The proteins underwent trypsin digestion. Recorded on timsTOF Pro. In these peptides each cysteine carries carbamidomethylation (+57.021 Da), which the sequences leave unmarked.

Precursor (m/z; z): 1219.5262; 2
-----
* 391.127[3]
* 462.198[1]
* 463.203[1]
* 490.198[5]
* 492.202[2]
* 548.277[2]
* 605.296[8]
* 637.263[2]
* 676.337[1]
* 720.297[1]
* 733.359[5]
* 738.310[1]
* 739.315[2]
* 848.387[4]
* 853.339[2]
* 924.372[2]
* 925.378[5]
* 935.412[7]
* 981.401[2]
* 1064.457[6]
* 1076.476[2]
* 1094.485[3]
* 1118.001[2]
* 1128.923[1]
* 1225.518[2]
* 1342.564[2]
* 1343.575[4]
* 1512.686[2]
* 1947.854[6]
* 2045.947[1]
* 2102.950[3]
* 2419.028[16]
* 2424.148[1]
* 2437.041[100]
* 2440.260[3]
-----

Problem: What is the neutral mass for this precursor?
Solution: With 1.00728 as the proton mass, (m/z − 1.00728) × 2 = 2437.038 Da.

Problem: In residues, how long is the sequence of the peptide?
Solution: It has 24 residues.

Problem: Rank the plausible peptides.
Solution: DSMGVFTDAGLMFDSSTAGGTNTR
Conf.: 0.99
Also possible: -

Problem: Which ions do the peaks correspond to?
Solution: b4 (391.127), a5 (462.198), b5 (490.198), y5 (548.277), y6 (605.296), b6 (637.263), y7 (676.337), b7-H2O (720.297), b7 (738.310), b8 (853.339), b9 (924.372), b10 (981.401), b11-H2O (1076.476), b11 (1094.485), b12 (1225.518)